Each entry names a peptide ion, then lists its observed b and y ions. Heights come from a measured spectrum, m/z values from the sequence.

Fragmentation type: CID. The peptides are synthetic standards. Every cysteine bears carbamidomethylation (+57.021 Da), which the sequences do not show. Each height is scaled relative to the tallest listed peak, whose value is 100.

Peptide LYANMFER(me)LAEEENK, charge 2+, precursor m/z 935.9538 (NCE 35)
261.156	2	y(2)
277.155	2	b(2)
348.192	2	b(3)
390.198	8	y(3)
416.706	2	y(7)++
462.235	3	b(4)
501.764	4	y(8)++
519.241	26	y(4)
520.255	6	b(8)++
576.797	5	b(9)++
593.275	5	b(5)
648.284	17	y(5)
676.837	4	b(11)++
705.340	8	y(11)++
719.321	13	y(6)
740.344	5	b(6)
741.358	6	b(12)++
762.362	19	y(12)++
797.880	45	y(13)++
805.880	4	b(13)++
832.405	11	y(7)
862.901	6	b(14)++
869.386	4	b(7)
879.412	16	y(14)++
1002.521	27	y(8)
1039.503	18	b(8)
1131.564	12	y(9)
1152.587	29	b(9)
1223.624	69	b(10)
1278.632	25	y(10)
1352.667	100	b(11)
1409.673	11	y(11)
1481.709	62	b(12)
1523.716	6	y(12)
1594.753	5	y(13)
1610.752	72	b(13)
1724.795	13	b(14)

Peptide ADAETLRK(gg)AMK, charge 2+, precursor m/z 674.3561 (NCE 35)
258.108	2	b(3)
278.153	4	y(2)
349.190	1	y(3)
387.151	1	b(4)
481.284	6	y(7)++
488.199	1	b(5)
535.783	3	b(9)++
545.805	3	y(8)++
581.324	100	y(9)++
591.328	2	y(4)
601.283	7	b(6)
638.838	3	y(10)++
747.429	4	y(5)
757.384	3	b(7)
860.513	3	y(6)
961.561	3	y(7)
999.522	2	b(8)
1070.559	10	b(9)
1090.604	1	y(8)
1201.599	11	b(10)

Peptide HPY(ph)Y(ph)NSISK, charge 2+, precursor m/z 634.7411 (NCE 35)
217.634	2	y(4)++
234.145	6	y(2)
235.119	7	b(2)
434.261	1	y(4)
517.685	2	y(7)++
548.304	1	y(5)
566.212	100	y(8)++
791.333	1	y(6)
835.221	2	b(5)
922.253	1	b(6)
1034.363	12	y(7)
1035.337	6	b(7)
1122.369	2	b(8)
1131.416	9	y(8)

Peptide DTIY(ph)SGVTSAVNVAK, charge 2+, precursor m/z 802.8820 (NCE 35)
317.218	6	y(3)
330.166	4	b(3)
395.227	1	y(8)++
431.261	40	y(4)
444.761	1	y(9)++
473.272	4	y(10)++
516.788	2	y(11)++
530.330	22	y(5)
573.196	34	b(4)
601.367	26	y(6)
638.303	7	y(12)++
660.228	10	b(5)
688.399	48	y(7)
694.845	50	y(13)++
717.249	13	b(6)
745.369	10	y(14)++
789.446	100	y(8)
816.318	18	b(7)
888.515	19	y(9)
917.365	18	b(8)
945.536	43	y(10)
1004.397	9	b(9)
1032.568	76	y(11)
1075.434	9	b(10)
1174.503	26	b(11)
1275.598	45	y(12)
1288.546	6	b(12)
1387.614	20	b(13)
1388.682	10	y(13)
1458.651	13	b(14)

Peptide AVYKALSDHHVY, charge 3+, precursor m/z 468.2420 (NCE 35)
171.113	7	b(2)
182.081	14	y(1)
278.137	7	y(4)++
281.150	7	y(2)
335.651	1	y(5)++
367.216	1	b(7)++
379.167	3	y(6)++
418.208	3	y(3)
535.275	7	y(9)++
555.267	7	y(4)
561.788	22	b(10)++
611.322	39	b(11)++
616.807	100	y(10)++
646.392	3	b(6)
666.341	6	y(11)++
670.294	3	y(5)
757.326	4	y(6)
848.451	4	b(8)
941.448	6	y(8)
985.510	1	b(9)

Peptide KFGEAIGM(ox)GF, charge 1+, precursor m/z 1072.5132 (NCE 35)
370.143	3	y(3)
427.165	8	y(4)
462.235	12	b(4)
533.272	20	b(5)
540.249	9	y(5)
611.286	16	y(6)
646.356	100	b(6)
703.377	32	b(7)
740.328	3	y(7)
797.350	13	y(8)
850.413	38	b(8)
907.434	27	b(9)
944.418	28	y(9)

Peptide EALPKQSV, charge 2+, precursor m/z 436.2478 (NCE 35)
201.087	9	b(2)
205.118	5	y(2)
279.666	60	y(5)++
314.171	13	b(3)
333.177	2	y(3)
336.208	10	y(6)++
377.708	2	b(7)++
461.272	13	y(4)
558.325	100	y(5)
667.377	1	b(6)
671.409	7	y(6)
754.409	3	b(7)

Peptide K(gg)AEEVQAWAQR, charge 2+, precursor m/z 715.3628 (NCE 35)
303.178	28	y(2)
314.182	24	b(2)
374.215	91	y(3)
380.198	2	y(6)++
400.201	3	b(6)++
443.225	30	b(3)
528.759	3	b(8)++
558.775	3	y(9)++
560.294	76	y(4)
564.278	3	b(9)++
572.267	24	b(4)
594.294	6	y(10)++
628.307	9	b(10)++
631.331	75	y(5)
671.336	70	b(5)
759.390	100	y(6)
799.394	48	b(6)
858.458	56	y(7)
870.432	44	b(7)
987.501	54	y(8)
1056.511	67	b(8)
1116.543	93	y(9)
1127.548	18	b(9)
1187.580	13	y(10)
1255.607	16	b(10)

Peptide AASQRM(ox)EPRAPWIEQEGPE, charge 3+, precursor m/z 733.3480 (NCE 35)
245.113	10	y(2)
302.135	7	y(3)
395.679	1	b(7)++
431.177	5	y(4)
514.273	1	b(5)
522.256	3	b(9)++
557.775	7	b(10)++
559.236	6	y(5)
606.301	2	b(11)++
656.320	2	y(11)++
661.309	3	b(6)
688.278	13	y(6)
699.341	15	b(12)++
704.846	3	y(12)++
755.883	35	b(13)++
769.368	2	y(13)++
790.351	2	b(7)
801.362	5	y(7)
820.404	29	b(14)++
884.433	40	b(15)++
887.404	1	b(8)
920.936	2	y(15)++
948.955	70	b(16)++
977.465	100	b(17)++
984.965	1	y(16)++
1028.481	2	y(17)++
1084.495	2	y(9)

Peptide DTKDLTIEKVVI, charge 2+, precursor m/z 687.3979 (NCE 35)
217.082	1	b(2)
231.170	8	y(2)
330.239	2	y(3)
345.177	3	b(3)
401.258	1	y(7)++
458.334	9	y(4)
458.735	3	b(8)++
460.204	9	b(4)
515.313	2	y(9)++
522.782	3	b(9)++
572.316	53	b(10)++
573.288	18	b(5)
579.361	13	y(10)++
587.376	10	y(5)
621.851	100	b(11)++
629.884	63	y(11)++
674.336	8	b(6)
700.460	6	y(6)
787.420	15	b(7)
801.508	10	y(7)
914.592	5	y(8)
916.462	14	b(8)
1029.619	9	y(9)
1044.557	11	b(9)
1143.626	16	b(10)
1242.694	3	b(11)

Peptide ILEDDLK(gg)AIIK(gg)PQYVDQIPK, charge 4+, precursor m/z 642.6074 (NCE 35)
227.175	8	b(2)
243.158	4	y(4)++
244.166	4	y(2)
356.218	8	b(3)
357.250	3	y(3)
431.737	1	y(7)++
471.245	5	b(4)
485.308	3	y(4)
494.284	2	b(11)+++
506.769	3	b(8)++
519.300	3	y(12)+++
526.635	1	b(12)+++
542.979	3	y(13)+++
544.293	16	y(9)++
563.311	11	b(9)++
569.321	4	b(13)+++
586.272	9	b(5)
600.335	11	y(5)
619.853	6	b(10)++
623.691	19	y(14)+++
656.698	2	b(15)+++
661.386	5	y(15)+++
665.362	18	y(10)++
695.041	1	b(16)+++
699.356	20	b(6)
721.904	37	y(11)++
737.727	1	b(17)+++
738.071	9	y(17)+++
740.922	9	b(11)++
775.421	23	b(18)+++
778.446	23	y(12)++
781.085	100	y(18)+++
789.448	2	b(12)++
807.772	2	b(19)+++
813.964	17	y(13)++
818.779	28	y(19)+++
853.478	2	b(13)++
862.467	8	y(7)
935.033	2	y(14)++
941.494	3	b(7)
1012.531	9	b(8)
1087.578	12	y(9)
1106.602	2	y(17)++
1125.615	3	b(9)

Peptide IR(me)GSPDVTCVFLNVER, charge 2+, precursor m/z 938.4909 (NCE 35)
284.208	2	b(2)
403.230	2	y(3)
428.262	3	b(4)
500.748	4	b(9)++
517.273	4	y(4)
525.314	2	b(5)
550.282	2	b(10)++
569.290	3	y(9)++
623.816	8	b(11)++
630.357	5	y(5)
640.341	68	b(6)
680.358	2	b(12)++
724.864	3	y(12)++
737.380	3	b(13)++
739.410	4	b(7)
768.380	3	y(13)++
777.425	8	y(6)
786.914	8	b(14)++
796.891	3	y(14)++
840.457	4	b(8)
851.435	2	b(15)++
876.494	11	y(7)
881.949	5	y(15)++
1000.488	3	b(9)
1036.524	8	y(8)
1099.556	5	b(10)
1137.572	20	y(9)
1236.641	100	y(10)
1246.625	6	b(11)
1351.667	4	y(11)
1359.709	8	b(12)
1448.720	16	y(12)
1473.752	3	b(13)
1535.752	5	y(13)
1572.820	2	b(14)
1592.774	21	y(14)
1701.863	15	b(15)

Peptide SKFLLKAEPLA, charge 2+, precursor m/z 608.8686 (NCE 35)
203.139	3	y(2)
216.134	16	b(2)
300.192	28	y(3)
363.203	13	b(3)
429.234	3	y(4)
459.276	3	b(8)++
476.287	20	b(4)
500.271	4	y(5)
501.305	2	y(9)++
507.803	16	b(9)++
564.345	100	b(10)++
565.353	6	y(10)++
589.371	30	b(5)
628.366	33	y(6)
717.466	12	b(6)
741.451	40	y(7)
788.503	9	b(7)
854.535	40	y(8)
917.545	62	b(8)
1001.603	79	y(9)
1014.598	3	b(9)

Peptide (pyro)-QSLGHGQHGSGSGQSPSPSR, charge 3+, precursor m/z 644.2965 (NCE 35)
272.148	4	y(5)++
312.155	2	b(3)
315.664	2	y(6)++
359.204	10	y(3)
369.177	1	b(4)
414.691	15	b(8)++
443.202	12	b(9)++
446.236	7	y(4)
451.720	1	y(9)++
480.231	2	y(10)++
486.718	11	b(10)++
506.236	28	b(5)
515.228	12	b(11)++
523.747	3	y(11)++
543.289	100	y(5)
552.257	6	y(12)++
558.745	10	b(12)++
563.257	6	b(6)
587.255	20	b(13)++
620.787	15	y(13)++
630.321	46	y(6)
651.284	16	b(14)++
691.316	15	b(7)
694.801	49	b(15)++
713.327	17	y(15)++
743.327	2	b(16)++
758.379	10	y(7)
781.856	8	y(16)++
786.843	6	b(17)++
810.367	7	y(17)++
815.401	20	y(8)
828.375	18	b(8)
866.909	1	y(18)++
878.885	2	b(19)++
885.396	5	b(9)
902.433	9	y(9)
959.454	13	y(10)
972.428	2	b(10)
1029.450	3	b(11)
1046.486	7	y(11)
1103.508	11	y(12)
1116.482	1	b(12)
1173.503	3	b(13)
1301.562	1	b(14)